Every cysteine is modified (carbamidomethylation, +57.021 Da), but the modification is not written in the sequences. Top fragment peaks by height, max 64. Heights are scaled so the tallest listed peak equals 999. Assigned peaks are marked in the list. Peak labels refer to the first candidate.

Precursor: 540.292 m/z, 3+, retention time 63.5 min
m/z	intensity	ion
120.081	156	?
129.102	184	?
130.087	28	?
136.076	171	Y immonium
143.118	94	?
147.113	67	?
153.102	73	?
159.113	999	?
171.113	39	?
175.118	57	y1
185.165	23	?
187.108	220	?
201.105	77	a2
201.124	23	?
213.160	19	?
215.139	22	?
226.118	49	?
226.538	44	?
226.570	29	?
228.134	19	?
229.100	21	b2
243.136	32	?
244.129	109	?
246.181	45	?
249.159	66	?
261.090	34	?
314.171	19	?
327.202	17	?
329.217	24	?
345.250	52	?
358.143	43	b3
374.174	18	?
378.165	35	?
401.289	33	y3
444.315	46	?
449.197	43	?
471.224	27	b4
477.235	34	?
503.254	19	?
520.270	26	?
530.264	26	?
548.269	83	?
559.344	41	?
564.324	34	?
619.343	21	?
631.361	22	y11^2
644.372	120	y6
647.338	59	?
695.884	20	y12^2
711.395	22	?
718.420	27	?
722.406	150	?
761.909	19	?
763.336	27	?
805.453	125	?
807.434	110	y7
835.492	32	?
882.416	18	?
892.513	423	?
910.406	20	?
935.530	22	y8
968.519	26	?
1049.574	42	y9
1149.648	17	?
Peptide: PMEIVNKYGADILR, probability 98%
PTMs: none
Molecular formula: C72H119N19O21S
Calculated mass: 1617.8549 Da
Explained intensity: 16%
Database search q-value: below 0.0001
Organism: Fervidobacterium pennivorans
Neutral mass: 1617.854 Da
Order taken from the database: P1-M2, G9-D11

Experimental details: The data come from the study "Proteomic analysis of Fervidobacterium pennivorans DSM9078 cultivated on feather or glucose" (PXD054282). Source species: Fervidobacterium pennivorans DSM 9078. Experimental condition: strain: DSM 9078; genome: CP003260. Proteins were proteolysed with trypsin. The mass spectrometer used for acquisition was Orbitrap Exploris 480.